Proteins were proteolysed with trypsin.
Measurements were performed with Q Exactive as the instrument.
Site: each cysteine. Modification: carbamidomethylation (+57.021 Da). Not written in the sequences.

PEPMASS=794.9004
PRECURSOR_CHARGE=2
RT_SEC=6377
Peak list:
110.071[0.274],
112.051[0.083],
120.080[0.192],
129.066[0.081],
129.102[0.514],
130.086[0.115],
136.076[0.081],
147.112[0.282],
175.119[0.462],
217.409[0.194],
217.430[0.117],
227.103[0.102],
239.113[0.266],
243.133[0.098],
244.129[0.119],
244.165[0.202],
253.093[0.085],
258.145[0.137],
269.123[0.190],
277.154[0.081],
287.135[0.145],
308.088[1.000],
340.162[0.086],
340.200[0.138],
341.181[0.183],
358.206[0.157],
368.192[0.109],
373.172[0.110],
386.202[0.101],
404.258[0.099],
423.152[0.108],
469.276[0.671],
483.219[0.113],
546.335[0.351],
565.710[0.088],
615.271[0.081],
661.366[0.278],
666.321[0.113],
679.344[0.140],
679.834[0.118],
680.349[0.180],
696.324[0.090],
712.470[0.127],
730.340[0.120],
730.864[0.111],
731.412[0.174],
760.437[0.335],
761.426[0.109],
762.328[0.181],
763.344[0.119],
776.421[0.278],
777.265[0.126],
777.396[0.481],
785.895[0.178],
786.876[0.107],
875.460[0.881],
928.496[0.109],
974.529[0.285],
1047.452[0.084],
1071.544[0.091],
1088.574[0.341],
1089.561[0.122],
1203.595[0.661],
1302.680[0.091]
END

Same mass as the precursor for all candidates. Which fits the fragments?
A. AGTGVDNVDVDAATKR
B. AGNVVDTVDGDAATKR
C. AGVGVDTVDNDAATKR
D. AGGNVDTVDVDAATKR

A

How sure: secure, 99%
Ions assigned:
- 129.066: b2+
- 175.119: y1+
- 244.129: int(AAT)
- 258.145: int(TGV)
- 269.123: b4-H2O+
- 287.135: b4+
- 358.206: a5+
- 368.192: b5-H2O+
- 373.172: int(TGVD)
- 386.202: b5+
- 404.258: y3+
- 483.219: b6-H2O+
- 546.335: y5+
- 615.271: b7+
- 661.366: y6+
- 680.349: y13++
- 696.324: b8-H2O+
- 730.864: y14++
- 760.437: y7+
- 785.895: precursor-H2O++
- 875.460: y8+
- 974.529: y9+
- 1071.544: y10-NH3+
- 1088.574: y10+
- 1203.595: y11+
- 1302.680: y12+